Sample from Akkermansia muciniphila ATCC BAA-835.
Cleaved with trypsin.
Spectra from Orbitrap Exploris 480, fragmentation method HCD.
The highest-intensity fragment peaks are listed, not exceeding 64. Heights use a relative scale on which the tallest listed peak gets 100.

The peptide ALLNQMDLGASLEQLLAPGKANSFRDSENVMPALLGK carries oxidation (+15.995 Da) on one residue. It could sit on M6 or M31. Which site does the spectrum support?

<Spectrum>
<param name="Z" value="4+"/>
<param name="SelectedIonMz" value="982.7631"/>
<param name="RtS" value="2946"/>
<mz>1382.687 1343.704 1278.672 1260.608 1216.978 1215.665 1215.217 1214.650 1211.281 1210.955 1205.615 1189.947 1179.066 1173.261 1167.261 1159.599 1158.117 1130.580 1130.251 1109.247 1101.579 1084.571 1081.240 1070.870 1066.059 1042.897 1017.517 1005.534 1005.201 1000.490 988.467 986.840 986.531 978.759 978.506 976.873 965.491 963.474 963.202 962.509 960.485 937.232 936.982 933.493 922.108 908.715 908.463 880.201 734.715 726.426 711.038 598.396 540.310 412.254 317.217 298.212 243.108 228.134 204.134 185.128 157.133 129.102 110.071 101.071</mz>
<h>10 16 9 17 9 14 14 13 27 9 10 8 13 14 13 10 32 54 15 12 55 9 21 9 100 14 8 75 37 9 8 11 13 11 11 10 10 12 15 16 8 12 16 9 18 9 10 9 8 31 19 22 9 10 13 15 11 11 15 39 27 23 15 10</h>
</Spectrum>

Answer: M6 (ALLNQM[Oxidation]DLGASLEQLLAPGKANSFRDSENVMPALLGK). Localization to M6 is in line with y29+++ at 1005.201, y20++ at 1066.059 and y21++ at 1101.579; localization to M31 is not.

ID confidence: 0.99
Marked peaks:
101.071,Q immonium
129.102,y1-H2O+
157.133,a2+
185.128,b2+
204.134,y2+
228.134,internal LN
243.108,internal NQ
298.212,b3+
317.217,y3+
412.254,b4+
540.310,b5+
598.396,y6+
711.038,y20+++
734.715,y21+++
908.463,y34++++
908.715,y34++++ iso1
933.493,y26+++
962.509,y27+++
978.506,parent-NH3++++
978.759,parent-NH3++++ iso1
1005.201,y29+++
1005.534,y29+++ iso1
1017.517,y19++
1042.897,y30+++
1066.059,y20++
1081.240,y31+++
1101.579,y21++
1130.251,y32+++
1130.580,y32+++ iso1
1158.117,y22++
1210.955,y34+++
1211.281,y34+++ iso1
1214.650,y23++
1278.672,y24++